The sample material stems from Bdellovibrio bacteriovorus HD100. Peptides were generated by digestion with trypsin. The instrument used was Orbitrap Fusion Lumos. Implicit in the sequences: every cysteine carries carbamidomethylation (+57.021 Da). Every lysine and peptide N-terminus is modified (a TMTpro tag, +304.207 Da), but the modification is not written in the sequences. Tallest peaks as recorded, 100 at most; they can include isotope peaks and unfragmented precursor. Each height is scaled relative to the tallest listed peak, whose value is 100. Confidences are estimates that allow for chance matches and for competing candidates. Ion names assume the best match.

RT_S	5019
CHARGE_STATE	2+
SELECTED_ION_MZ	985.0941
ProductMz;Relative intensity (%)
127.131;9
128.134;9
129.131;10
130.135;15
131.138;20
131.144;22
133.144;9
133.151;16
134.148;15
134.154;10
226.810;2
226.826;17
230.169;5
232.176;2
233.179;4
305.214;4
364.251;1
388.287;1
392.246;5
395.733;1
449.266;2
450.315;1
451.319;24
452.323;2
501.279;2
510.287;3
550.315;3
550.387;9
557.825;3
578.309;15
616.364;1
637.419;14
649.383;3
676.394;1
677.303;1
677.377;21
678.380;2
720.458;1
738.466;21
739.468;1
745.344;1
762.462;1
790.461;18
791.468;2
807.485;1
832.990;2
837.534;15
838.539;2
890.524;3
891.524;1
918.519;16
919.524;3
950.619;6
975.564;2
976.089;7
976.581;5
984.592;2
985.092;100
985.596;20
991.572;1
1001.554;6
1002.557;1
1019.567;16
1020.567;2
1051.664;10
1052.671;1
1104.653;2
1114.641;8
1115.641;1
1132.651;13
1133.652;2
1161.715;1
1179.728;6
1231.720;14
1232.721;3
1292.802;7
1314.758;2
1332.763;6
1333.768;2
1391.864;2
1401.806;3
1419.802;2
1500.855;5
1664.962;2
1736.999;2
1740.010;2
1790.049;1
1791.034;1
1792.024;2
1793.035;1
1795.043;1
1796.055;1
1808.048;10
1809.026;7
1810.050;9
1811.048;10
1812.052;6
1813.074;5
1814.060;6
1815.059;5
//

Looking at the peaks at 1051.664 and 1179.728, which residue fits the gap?
A residue mass of 128.059, that of glutamine (Q), matches the observed gap of 128.064.

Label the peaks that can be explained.
451.319 y1 +K; 550.387 y2 +V; 637.419 y3 +S; 738.466 y4 +T; 837.534 y5 +V; 950.619 y6 +I; 1051.664 y7 +T; 1179.728 y8 +Q; 1292.802 y9 +L; 1391.864 y10 +V; 392.246 b1 +S; 449.266 b2 +G; 578.309 b3 +E; 677.377 b4 +V; 790.461 b5 +L; 918.519 b6 +Q; 1019.567 b7 +T; 1132.651 b8 +I; 1231.720 b9 +V; 1332.763 b10 +T; 1419.802 b11 +S; 720.458 y4-H2O; 1161.715 y8-H2O; 1001.554 b7-H2O; 1114.641 b8-H2O; 1314.758 b10-H2O; 1500.855 b12-H2O; 364.251 a1; 550.315 a3; 649.383 a4; 762.462 a5; 890.524 a6; 991.572 a7; 1104.653 a8; 976.089 precursor-H2O++; 985.092 precursor++; 305.214 cleaved tag; 127.131 reporter ion; 128.134 reporter ion; 129.131 reporter ion; 130.135 reporter ion; 131.138 reporter ion; 131.144 reporter ion; 133.144 reporter ion; 133.151 reporter ion; 134.148 reporter ion; 134.154 reporter ion; 452.323 y1 isotope; 678.380 b4 isotope; 739.468 y4 isotope; 791.468 b5 isotope; 838.539 y5 isotope; 891.524 a6 isotope; 919.524 b6 isotope; 985.596 precursor++ isotope; 1002.557 b7-H2O isotope; 1020.567 b7 isotope; 1052.671 y7 isotope; 1115.641 b8-H2O isotope; 1133.652 b8 isotope; 1232.721 b9 isotope; 1333.768 b10 isotope

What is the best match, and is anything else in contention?
SGEVLQTIVTSVK
Confidence: 99%

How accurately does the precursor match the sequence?
Computed m/z 985.0949, giving -0.8 ppm error.